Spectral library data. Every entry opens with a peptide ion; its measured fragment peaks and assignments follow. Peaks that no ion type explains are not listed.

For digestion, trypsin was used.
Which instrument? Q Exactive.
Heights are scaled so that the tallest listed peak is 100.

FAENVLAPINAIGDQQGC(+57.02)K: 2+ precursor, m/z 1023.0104
<peaks>
186.122  5 (internal-NV-CO)
201.086  6 (internal-AE)
214.118  7 (internal-NV)
219.112  14 (b2+)
226.081  7 (internal-EN-H2O)
228.133  3 (internal-IN)
244.091  14 (internal-EN)
315.128  13 (internal-AEN)
325.185  5 (internal-PIN)
327.200  5 (internal-NVL)
343.159  4 (internal-ENV)
364.160  5 (y3+)
396.222  5 (internal-APIN)
414.195  12 (internal-AENV)
462.194  5 (b4+)
492.223  6 (y4+)
533.269  6 (a5+)
544.238  5 (b5-NH3+)
561.264  18 (b5+)
620.277  16 (y5+)
657.328  5 (b6-NH3+)
735.302  5 (y6+)
792.324  34 (y7+)
905.419  12 (y8+)
976.436  7 (y9+)
1283.620  13 (y12-NH3+)
1300.623  100 (y12+)
1371.682  26 (y13+)
1484.758  14 (y14+)
</peaks>
Assignment confidence: confident